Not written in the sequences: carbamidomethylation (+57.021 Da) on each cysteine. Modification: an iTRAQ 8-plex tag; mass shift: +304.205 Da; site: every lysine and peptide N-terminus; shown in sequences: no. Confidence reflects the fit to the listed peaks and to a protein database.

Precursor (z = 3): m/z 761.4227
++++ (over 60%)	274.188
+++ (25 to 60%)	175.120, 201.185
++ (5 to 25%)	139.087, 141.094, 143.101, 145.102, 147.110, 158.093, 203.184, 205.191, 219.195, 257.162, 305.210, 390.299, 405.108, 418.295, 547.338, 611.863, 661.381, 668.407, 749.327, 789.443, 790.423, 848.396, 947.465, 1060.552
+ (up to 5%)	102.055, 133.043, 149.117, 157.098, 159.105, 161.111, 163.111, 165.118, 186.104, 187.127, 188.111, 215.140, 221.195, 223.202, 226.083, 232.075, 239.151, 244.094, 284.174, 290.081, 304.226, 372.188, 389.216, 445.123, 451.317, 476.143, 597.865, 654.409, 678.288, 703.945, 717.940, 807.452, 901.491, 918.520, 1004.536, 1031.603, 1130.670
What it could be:
1) IENEKLVVACEDVR | high
Modifications: only the fixed ones
Precursor error: -4.3 ppm
Explained intensity: 61%
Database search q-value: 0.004
Measured neutral mass: 2281.246 Da
Annotated peaks: 102.055 immonium E; 133.043 immonium C(cam); 158.093 y1-NH3+; 175.120 y1+; 186.104 y3-H2O++; 226.083 int. EN-H2O; 232.075 int. AC; 244.094 int. EN; 257.162 y2-NH3+; 274.188 y2+; 290.081 int. CE; 305.210 whole tag; 372.188 y3-NH3+; 389.216 y3+; 390.299 a1+; 405.108 int. CED; 418.295 b1+; 476.143 int. ACED; 547.338 b2+; 611.863 b5++; 661.381 b3+; 668.407 b6++; 678.288 y5+; 717.940 b7++; 749.327 y6+; 790.423 b4+; 848.396 y7+; 947.465 y8+; 1060.552 y9+

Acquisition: Sample source (organism): Rattus rattus. The sample: material: INS-1E insulinoma cells; strain: INS-1E. Digest: trypsin. How were the spectra acquired? On LTQ Orbitrap Velos, using HCD.